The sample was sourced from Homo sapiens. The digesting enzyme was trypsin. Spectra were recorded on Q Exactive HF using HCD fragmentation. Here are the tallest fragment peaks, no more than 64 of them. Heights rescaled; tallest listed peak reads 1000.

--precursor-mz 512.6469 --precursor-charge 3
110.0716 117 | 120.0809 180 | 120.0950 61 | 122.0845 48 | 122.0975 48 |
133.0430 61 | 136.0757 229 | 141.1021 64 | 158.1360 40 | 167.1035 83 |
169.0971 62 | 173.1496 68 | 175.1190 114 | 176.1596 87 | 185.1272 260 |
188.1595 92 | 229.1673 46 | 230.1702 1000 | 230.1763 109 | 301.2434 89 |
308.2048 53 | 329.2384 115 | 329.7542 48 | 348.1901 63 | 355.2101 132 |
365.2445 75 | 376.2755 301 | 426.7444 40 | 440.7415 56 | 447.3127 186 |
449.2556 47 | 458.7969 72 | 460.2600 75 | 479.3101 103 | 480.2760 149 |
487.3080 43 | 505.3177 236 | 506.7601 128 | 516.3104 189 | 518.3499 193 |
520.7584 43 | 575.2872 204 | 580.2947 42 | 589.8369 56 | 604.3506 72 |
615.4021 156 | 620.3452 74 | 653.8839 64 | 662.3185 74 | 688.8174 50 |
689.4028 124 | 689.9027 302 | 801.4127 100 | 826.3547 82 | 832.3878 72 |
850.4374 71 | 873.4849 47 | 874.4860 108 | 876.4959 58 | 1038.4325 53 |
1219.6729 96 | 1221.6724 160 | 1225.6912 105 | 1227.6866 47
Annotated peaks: 376.2755 y1, 505.3177 y2, 620.3452 y3, 850.4374 y5, 604.3506 y6++, 329.2384 b1, 458.7969 b4++, 516.3104 b5++, 487.3080 y2-H2O, 301.2434 a1, 230.1702 whole tag
Sequence: [+229.1629]-VK[+229.1629]TEDEK[+229.1629] (confidence 99%)
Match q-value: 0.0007